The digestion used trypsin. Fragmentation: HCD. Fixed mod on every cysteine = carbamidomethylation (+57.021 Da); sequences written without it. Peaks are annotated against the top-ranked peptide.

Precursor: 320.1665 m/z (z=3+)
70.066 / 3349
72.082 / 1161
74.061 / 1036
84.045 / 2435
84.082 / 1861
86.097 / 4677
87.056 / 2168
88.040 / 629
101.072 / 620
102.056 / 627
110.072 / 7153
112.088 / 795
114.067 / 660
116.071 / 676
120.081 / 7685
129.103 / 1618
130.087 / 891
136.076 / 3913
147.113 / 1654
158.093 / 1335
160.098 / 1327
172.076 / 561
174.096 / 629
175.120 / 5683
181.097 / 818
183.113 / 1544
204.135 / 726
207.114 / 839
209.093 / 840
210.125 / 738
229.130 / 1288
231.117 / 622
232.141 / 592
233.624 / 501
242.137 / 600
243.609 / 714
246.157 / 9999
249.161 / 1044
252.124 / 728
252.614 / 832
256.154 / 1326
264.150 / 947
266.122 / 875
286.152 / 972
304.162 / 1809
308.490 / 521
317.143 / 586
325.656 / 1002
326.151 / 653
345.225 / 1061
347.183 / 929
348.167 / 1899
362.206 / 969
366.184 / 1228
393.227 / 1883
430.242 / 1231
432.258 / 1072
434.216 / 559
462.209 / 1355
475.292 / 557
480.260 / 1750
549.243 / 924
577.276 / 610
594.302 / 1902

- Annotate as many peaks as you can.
  V immonium (72.082), Q-NH3 immonium (84.045), N immonium (87.056), a1 (101.072), H immonium (110.072), R-NH3 immonium (112.088), F immonium (120.081), y1-NH3 (158.093), b3-H2O^2 (174.096), y1 (175.120), b2-H2O (210.125), y2-NH3 (229.130), b4-H2O^2 (231.117), y2 (246.157), b3-H2O (347.183), b3-NH3 (348.167), y6^2 (366.184), y3 (393.227), b4-NH3 (462.209), y4 (480.260), b5-NH3 (549.243), y5-NH3 (577.276), y5 (594.302)

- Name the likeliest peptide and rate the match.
  - QVHNSFAR (99%)

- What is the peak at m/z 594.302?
  That's y5 at m/z 594.302, in other words the last 5 residues (NSFAR), charge 1+.

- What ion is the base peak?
  Assignment for m/z 246.157: y2, i.e. the last 2 residues (AR), charge 1+.

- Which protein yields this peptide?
  Ubiquitin carboxyl-terminal hydrolase isozyme L5 (UCHL5, Q9Y5K5), residues 138 to 145.

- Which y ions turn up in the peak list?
  y1, y2, y3, y4, y5 and y6.